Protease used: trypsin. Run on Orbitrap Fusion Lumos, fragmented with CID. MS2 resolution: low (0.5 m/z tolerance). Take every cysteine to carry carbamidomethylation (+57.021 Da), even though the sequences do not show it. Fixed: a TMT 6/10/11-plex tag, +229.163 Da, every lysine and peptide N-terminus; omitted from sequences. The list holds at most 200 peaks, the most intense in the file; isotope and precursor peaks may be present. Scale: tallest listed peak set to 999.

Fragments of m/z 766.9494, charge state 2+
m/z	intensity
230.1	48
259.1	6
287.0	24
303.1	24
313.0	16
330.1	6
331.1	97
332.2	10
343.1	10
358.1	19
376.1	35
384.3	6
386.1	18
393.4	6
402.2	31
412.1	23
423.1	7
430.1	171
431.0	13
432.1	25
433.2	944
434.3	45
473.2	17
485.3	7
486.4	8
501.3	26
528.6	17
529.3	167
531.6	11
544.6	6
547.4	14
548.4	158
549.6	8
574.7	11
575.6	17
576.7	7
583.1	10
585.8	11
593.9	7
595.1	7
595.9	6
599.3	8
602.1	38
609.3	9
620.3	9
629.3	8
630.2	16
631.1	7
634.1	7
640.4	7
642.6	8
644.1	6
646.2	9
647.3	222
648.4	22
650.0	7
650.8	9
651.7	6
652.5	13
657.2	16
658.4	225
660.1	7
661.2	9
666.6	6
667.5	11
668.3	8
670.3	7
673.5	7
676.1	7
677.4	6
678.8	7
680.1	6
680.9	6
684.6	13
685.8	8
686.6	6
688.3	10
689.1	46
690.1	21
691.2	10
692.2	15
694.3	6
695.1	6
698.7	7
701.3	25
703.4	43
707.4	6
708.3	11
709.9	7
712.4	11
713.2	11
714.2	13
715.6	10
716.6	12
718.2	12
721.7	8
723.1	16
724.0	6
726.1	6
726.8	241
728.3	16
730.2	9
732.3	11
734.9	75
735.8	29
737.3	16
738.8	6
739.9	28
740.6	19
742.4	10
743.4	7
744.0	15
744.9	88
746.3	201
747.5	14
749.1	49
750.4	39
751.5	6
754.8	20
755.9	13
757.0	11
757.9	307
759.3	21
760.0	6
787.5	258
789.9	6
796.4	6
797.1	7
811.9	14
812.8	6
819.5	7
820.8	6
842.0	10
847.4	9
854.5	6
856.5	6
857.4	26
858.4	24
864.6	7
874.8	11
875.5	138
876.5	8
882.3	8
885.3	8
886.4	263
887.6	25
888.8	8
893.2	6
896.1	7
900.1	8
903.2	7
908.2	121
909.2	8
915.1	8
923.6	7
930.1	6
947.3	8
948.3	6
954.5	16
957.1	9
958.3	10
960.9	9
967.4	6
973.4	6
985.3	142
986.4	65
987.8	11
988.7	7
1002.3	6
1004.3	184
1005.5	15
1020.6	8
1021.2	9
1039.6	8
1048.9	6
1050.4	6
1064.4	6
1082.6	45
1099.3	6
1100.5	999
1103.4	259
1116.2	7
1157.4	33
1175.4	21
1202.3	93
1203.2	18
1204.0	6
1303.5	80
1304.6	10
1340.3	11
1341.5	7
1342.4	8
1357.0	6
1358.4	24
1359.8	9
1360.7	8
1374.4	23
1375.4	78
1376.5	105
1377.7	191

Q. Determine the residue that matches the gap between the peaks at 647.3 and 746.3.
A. They sit 99.0 apart, and that matches valine (V) (residue mass 99.1).

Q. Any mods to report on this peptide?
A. No modification to report.

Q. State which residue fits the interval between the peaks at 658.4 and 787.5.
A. The difference is 129.1, which corresponds to glutamate (E), residue mass 129.0.

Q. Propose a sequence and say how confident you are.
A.
1. TVVEEVVDGK 0.99

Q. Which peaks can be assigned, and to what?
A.
a1	303.1
b1	331.1
y1	376.1
a2	402.2
b2-H2O	412.1
b2	430.1
b2 iso1	431.0
y2	433.2
y2 iso1	434.3
a3	501.3
b3	529.3
y3	548.4
y4	647.3
y4 iso1	648.4
b4	658.4
y5	746.3
precursor-H2O^2	757.9
a5	759.3
b5	787.5
y6-H2O	857.4
y6	875.5
y6 iso1	876.5
b6	886.4
b6 iso1	887.6
b7	985.3
y7	1004.3
y7 iso1	1005.5
b8-H2O	1082.6
b8	1100.5
y8	1103.4
b9	1157.4
y9	1202.3
y9 iso1	1203.2

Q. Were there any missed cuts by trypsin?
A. Count: 0.

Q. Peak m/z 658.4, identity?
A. m/z 658.4 corresponds to b4, i.e. the first 4 residues (TVVE), charge 1+.

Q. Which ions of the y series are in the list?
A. y1, y2, y3, y4, y5, y6, y7, y8 and y9.

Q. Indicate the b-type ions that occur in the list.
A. b1, b2, b3, b4, b5, b6, b7, b8 and b9.